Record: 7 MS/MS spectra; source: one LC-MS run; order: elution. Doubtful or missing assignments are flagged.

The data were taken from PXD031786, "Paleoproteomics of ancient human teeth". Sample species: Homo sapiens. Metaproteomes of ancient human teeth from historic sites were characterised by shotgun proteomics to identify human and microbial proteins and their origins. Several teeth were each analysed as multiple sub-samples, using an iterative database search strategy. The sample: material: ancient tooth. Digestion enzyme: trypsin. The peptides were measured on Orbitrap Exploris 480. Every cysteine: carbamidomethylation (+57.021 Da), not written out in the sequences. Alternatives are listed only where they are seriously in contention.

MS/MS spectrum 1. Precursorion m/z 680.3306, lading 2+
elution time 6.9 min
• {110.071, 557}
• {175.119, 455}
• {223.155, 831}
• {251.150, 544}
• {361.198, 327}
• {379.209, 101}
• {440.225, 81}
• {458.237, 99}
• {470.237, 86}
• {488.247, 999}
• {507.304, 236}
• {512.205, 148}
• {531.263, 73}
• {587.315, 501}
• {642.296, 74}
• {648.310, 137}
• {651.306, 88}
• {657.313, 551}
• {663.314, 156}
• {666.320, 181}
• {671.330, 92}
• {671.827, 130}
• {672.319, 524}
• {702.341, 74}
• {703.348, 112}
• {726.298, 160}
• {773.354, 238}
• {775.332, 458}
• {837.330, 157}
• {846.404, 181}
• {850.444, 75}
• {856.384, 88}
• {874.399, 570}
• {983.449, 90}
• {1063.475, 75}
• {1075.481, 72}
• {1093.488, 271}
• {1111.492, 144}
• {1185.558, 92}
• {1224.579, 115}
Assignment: HIQKEDVPSER plus a sodium ion in place of a proton (+21.982 Da), site not determined
Posterior probability: 0.90
Source protein: Alpha-S1-casein (CSN1S1, P02662) | Location: 95-105 | Species: Bos taurus
Peak assignments: Imm-H 110.071, y1 175.119, a2 223.155, b2 251.150, b3-H2O 361.198, b3 379.209, y4-H2O 470.237, y4 488.247, b4 507.304, y5 587.315, precursor-H2O++ 671.330, precursor-NH3++ 671.827, b6 773.354, b10 1185.558

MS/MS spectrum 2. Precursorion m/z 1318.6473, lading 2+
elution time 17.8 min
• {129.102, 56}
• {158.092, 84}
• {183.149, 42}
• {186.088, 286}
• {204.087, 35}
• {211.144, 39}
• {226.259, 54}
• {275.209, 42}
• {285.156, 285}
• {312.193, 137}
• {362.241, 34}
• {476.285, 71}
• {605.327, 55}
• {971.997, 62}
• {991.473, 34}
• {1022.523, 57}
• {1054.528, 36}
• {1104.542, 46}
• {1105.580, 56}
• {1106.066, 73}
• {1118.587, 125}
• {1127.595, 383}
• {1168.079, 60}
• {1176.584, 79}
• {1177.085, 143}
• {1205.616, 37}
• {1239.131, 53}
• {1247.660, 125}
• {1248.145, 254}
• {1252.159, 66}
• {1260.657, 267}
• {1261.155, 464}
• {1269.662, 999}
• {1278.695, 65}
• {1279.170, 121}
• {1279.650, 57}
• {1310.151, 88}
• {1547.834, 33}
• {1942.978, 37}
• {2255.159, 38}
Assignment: NAVPITPTLNREQLSTS[Phospho]EENSKK
Posterior probability: 0.35
Other possibilities: NAVPITPTLNREQLS[Phospho]TSEENSKK, probability 0.30; NAVPITPTLNREQLST[Phospho]SEENSKK, probability 0.20
Source protein: Alpha-S2-casein (CSN1S2, P02663) | Location: 130-152 | Species: Bos taurus
Peak assignments under the best match: y1-H2O 129.102, a2 158.092, internal PI-CO 183.149, b2 186.088, internal PI 211.144, y2 275.209, b3 285.156, internal PIT 312.193, y3 362.241, y4 476.285, y5 605.327, y17-H3PO4++ 971.997, y9-H3PO4 991.473, y18-H3PO4++ 1022.523, y20-H3PO4++ 1127.595, y20++ 1176.584, y20++ isotope 1177.085, precursor-H3PO4++ 1269.662, precursor-NH3++ 1310.151, y17-H3PO4 1942.978

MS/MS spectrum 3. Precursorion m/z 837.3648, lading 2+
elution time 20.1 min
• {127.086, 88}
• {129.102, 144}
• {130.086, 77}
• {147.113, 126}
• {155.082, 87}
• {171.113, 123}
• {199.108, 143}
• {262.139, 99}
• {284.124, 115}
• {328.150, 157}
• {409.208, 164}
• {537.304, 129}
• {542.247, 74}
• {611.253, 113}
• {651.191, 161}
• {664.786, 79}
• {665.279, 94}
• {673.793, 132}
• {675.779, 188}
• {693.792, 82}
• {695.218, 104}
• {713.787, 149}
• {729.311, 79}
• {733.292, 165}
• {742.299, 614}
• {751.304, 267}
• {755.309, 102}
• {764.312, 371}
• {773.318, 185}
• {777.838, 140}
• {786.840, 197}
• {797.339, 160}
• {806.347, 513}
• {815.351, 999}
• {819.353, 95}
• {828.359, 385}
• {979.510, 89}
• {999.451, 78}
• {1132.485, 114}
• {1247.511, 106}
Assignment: TPEVDDEALEKFDK with a calcium ion in place of two protons (+37.947 Da) (unlocalised)
Posterior probability: 0.90
Source protein: Beta-lactoglobulin (LGB, P02754) | Location: 141-154 | Species: Bos taurus
Peak assignments: y1-H2O 129.102, y1-NH3 130.086, y1 147.113, a2 171.113, b2 199.108, y2 262.139, b3 328.150, y3 409.208, y4 537.304, b5 542.247, y11-H2O++ 664.786, y11-NH3++ 665.279, y11++ 673.793, b6 695.218, y12-H2O++ 729.311, b13-H2O++ 755.309, b13++ 764.312, y13-H2O++ 777.838, y13++ 786.840, precursor-H2O++ 828.359, y8 979.510, y9 1132.485, y10 1247.511

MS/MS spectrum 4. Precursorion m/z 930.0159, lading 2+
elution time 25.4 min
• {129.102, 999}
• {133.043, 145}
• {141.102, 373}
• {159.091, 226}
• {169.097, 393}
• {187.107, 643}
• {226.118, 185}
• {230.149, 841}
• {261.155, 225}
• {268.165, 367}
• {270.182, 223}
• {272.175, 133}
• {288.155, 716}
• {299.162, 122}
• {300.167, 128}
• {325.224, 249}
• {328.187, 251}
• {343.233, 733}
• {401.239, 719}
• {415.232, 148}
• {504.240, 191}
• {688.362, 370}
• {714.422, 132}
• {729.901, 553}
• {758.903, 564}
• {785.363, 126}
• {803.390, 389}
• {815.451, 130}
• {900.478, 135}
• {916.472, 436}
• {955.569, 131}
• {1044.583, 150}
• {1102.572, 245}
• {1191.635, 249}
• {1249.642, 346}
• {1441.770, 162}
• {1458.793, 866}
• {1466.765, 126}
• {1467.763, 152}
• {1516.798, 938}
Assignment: no reliable match

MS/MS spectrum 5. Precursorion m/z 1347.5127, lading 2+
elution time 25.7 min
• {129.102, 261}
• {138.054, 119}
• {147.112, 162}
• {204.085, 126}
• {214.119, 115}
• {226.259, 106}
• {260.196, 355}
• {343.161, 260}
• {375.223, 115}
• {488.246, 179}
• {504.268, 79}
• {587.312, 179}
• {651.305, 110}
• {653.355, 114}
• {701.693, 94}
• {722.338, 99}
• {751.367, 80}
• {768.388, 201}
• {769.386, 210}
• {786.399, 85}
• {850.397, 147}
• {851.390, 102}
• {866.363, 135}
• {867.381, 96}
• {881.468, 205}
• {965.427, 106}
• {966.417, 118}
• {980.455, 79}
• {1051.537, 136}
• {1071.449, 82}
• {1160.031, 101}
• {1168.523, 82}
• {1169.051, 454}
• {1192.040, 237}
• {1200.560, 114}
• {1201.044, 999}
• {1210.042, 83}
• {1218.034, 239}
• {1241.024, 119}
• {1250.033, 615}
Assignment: VNELS[Phospho]KDIGS[Phospho]ES[Phospho]TEDQAM[Oxidation]EDIK
Posterior probability: 0.50
Other possibilities: VNELS[Phospho]KDIGS[Phospho]EST[Phospho]EDQAM[Oxidation]EDIK, probability 0.25; VNELS[Phospho]KDIGSES[Phospho]T[Phospho]EDQAM[Oxidation]EDIK, probability 0.20
Source protein: Alpha-S1-casein (CSN1S1, P02662) | Location: 52-73 | Species: Bos taurus
Peak assignments under the best match: y1-H2O 129.102, y1 147.112, b2 214.119, y2 260.196, b3 343.161, y3 375.223, y4 504.268, y5 651.305, b6-H3PO4 653.355, y6 722.338, b7-H3PO4 768.388, y7-CH4SO 786.399, y7 850.397, b7 866.363, b8-H3PO4 881.468, y8 965.427

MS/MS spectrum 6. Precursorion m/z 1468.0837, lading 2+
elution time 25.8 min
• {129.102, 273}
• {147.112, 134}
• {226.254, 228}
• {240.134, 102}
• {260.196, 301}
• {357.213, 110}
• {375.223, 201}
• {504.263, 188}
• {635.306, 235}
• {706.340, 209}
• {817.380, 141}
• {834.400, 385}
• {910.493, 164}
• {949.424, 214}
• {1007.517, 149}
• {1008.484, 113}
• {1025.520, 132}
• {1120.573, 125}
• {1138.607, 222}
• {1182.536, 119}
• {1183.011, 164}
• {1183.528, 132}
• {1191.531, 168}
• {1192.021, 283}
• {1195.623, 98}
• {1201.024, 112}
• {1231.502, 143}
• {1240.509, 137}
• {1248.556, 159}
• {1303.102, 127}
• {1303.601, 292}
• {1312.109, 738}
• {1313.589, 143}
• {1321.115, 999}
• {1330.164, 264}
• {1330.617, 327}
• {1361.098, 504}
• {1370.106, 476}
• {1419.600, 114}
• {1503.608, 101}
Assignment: EKVNELS[Phospho]KDIGS[Phospho]ES[Phospho]TEDQAMEDIK
Posterior probability: 0.35
Other possibilities: EKVNELS[Phospho]KDIGS[Phospho]EST[Phospho]EDQAMEDIK, probability 0.15; EKVNELSKDIGS[Phospho]ES[Phospho]T[Phospho]EDQAMEDIK, probability 0.05
Peak assignments under the best match: y1-H2O 129.102, y1 147.112, b2-H2O 240.134, y2 260.196, b3 357.213, y3 375.223, y4 504.263, y5 635.306, y6 706.340, y7-NH3 817.380, y7 834.400, b8-H3PO4 910.493, y8 949.424, b9-H3PO4 1025.520, b10-H3PO4 1138.607, b11-H3PO4 1195.623

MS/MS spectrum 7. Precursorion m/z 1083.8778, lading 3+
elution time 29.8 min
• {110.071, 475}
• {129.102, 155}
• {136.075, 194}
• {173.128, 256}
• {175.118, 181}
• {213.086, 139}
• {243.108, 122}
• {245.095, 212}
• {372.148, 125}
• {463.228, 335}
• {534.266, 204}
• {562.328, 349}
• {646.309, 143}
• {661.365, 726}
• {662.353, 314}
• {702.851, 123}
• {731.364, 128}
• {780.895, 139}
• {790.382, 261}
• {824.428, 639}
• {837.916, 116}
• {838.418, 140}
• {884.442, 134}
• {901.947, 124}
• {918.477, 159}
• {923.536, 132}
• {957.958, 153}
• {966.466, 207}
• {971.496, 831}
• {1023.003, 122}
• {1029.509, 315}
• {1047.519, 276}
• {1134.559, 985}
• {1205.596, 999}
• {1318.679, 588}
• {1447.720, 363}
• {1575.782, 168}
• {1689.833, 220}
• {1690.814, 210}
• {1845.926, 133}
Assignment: [Delta:H(2)C(2)]-EGIHAQQKEPM[Oxidation]IGVNQELAYFYPELFR
Posterior probability: 0.55
Other possibilities: [Delta:H(2)C(2)]-EGIHAQQKEP[Oxidation]MIGVNQELAYFYPELFR, probability 0.25
Source protein: Alpha-S1-casein (CSN1S1, P02662) | Location: 140-166 | Species: Bos taurus
Peak assignments under the best match: Imm-H 110.071, Imm-Y 136.075, y1 175.118, b2 213.086, internal NQ 243.108, internal PM[Oxidation] 245.095, internal NQE 372.148, b4 463.228, b5 534.266, b11++ 646.309, y5 661.365, b12++ 702.851, b13++ 731.364, b14++ 780.895, b7 790.382, y6 824.428, b15++ 837.916, b15++ isotope 838.418, b16++ 901.947, b8 918.477, b17-NH3++ 957.958, b17++ 966.466, y7 971.496, b18++ 1023.003, b9-H2O 1029.509, b9 1047.519, y8 1134.559, y9 1205.596, y10 1318.679, y11 1447.720, y12 1575.782, y13 1689.833, y15 1845.926